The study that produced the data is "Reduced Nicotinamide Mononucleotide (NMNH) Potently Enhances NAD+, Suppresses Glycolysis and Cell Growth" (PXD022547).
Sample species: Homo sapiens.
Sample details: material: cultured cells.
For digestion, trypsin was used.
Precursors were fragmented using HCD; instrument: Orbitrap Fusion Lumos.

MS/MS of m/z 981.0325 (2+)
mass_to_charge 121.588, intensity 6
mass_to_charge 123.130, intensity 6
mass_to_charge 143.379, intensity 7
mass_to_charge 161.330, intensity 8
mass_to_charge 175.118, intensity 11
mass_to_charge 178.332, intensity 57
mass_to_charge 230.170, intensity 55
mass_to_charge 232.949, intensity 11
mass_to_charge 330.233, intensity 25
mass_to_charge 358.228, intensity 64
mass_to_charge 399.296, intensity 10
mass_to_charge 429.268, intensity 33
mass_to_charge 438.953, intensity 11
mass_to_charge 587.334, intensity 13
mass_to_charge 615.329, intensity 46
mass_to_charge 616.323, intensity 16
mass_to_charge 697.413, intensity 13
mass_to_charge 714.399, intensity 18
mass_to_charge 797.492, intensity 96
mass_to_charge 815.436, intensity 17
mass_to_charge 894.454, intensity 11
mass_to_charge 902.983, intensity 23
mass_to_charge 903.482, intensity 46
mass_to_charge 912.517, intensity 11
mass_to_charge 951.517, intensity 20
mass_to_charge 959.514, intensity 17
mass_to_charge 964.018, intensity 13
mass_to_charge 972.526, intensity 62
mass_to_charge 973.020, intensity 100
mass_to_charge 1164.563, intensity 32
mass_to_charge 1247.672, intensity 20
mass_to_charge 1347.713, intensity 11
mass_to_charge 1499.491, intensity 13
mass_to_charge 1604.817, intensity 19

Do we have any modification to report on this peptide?
Reportable modification: yes; a TMT 6/10/11-plex tag on the N-terminus and a TMT 6/10/11-plex tag on K12.

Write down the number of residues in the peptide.
The peptide has 14 residues.

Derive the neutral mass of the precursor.
With 1.00728 as the proton mass, (m/z − 1.00728) × 2 = 1960.050 Da.

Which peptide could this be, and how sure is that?
[TMT6plex]-QAGEVTYADAHK[TMT6plex]GR (99%)

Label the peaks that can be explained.
175.118  y1
230.170  cleaved tag
330.233  a1
358.228  b1
429.268  b2
587.334  a4
615.329  b4
714.399  b5
797.492  y5
815.436  b6
912.517  y6
972.526  precursor-NH3++
973.020  precursor-NH3++ isotope
1164.563  b9
1247.672  y9

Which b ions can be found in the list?
b1, b2, b4, b5, b6 and b9.

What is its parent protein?
Serine/arginine-rich splicing factor 4 (SRSF4, Q08170), residues 126 to 139.

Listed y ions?
y1, y5, y6 and y9.

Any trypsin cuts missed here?
Missed cleavage count: 1; located after K12.